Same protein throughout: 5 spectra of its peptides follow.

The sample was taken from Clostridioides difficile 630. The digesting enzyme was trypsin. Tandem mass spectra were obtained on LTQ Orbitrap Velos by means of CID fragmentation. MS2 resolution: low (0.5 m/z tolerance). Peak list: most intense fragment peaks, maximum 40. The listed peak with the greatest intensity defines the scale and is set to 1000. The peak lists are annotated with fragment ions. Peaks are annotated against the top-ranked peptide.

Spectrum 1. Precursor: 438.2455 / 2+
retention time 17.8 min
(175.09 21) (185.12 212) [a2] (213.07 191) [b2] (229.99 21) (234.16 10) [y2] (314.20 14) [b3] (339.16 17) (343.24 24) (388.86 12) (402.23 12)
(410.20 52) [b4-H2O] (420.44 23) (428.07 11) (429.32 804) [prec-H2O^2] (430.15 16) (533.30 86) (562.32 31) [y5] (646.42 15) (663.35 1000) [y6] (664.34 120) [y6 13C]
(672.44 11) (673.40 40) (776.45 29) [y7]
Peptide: VITNDVSK (prob. 99%)

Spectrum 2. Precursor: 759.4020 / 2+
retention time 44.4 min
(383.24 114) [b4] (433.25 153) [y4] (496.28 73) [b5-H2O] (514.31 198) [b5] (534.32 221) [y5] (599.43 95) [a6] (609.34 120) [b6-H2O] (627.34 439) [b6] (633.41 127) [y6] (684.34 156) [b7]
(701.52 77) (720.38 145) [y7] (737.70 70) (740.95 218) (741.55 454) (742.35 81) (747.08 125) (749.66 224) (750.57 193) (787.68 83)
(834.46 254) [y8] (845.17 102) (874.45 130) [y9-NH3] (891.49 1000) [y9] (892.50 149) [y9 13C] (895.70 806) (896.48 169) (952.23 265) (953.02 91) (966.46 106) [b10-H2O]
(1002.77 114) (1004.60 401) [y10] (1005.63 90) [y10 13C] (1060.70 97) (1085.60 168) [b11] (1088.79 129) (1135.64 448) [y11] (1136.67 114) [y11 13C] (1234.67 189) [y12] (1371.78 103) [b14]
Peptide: SPVVMLGNSVTSAQK (prob. 99%)

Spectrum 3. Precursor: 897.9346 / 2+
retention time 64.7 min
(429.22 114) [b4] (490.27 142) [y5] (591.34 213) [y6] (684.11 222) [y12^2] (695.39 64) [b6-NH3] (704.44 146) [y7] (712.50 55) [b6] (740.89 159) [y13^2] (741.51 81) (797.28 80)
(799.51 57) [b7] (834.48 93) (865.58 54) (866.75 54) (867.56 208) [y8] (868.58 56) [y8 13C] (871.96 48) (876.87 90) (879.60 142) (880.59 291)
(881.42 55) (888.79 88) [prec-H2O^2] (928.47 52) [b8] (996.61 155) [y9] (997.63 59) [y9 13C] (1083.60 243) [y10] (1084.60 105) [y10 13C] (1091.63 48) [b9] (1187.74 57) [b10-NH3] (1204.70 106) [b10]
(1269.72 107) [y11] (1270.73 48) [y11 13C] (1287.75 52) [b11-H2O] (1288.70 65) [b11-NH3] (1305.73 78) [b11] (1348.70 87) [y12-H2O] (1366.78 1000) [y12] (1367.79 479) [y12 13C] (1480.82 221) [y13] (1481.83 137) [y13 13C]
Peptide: SNINPWSEYLTGTQGK (prob. 99%)

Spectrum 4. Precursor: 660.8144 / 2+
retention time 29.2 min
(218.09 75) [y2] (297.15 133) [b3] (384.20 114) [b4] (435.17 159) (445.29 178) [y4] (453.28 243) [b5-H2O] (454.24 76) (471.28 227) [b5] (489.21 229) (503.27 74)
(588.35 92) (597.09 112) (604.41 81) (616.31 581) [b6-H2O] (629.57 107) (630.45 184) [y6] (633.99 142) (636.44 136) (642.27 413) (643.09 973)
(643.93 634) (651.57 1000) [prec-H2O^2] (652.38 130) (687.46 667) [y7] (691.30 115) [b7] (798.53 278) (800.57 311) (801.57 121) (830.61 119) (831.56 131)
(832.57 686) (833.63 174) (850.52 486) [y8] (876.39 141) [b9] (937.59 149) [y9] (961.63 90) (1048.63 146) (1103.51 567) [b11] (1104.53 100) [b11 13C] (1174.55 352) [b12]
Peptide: (pyro)-QGQSSYGGQNIAK (prob. 99%)

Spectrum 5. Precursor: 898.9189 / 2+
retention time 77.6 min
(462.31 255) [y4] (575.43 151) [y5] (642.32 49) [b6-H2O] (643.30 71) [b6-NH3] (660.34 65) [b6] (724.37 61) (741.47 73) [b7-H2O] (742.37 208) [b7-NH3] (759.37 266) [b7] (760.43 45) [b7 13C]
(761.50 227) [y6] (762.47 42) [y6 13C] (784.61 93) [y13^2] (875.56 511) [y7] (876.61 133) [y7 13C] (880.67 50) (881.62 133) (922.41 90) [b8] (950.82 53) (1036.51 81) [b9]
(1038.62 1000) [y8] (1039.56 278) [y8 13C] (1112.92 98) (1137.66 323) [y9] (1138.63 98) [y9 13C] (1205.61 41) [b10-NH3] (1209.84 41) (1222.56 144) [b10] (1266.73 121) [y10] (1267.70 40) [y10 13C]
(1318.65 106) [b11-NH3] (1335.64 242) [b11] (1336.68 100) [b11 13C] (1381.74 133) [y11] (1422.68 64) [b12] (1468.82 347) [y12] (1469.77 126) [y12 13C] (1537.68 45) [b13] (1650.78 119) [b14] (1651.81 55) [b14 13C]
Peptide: DNVSDEVYNWISDLK (prob. 99%)

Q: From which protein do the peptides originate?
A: Cell surface protein cwp19 (cwp19, Q183K2).

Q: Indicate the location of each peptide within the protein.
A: SNINPWSEYLTGTQGK (88-103), QGQSSYGGQNIAK (334-346), DNVSDEVYNWISDLK (562-576), VITNDVSK (600-607), SPVVMLGNSVTSAQK (658-672).

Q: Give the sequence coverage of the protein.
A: The covered part amounts to 67 of 703 residues (10%).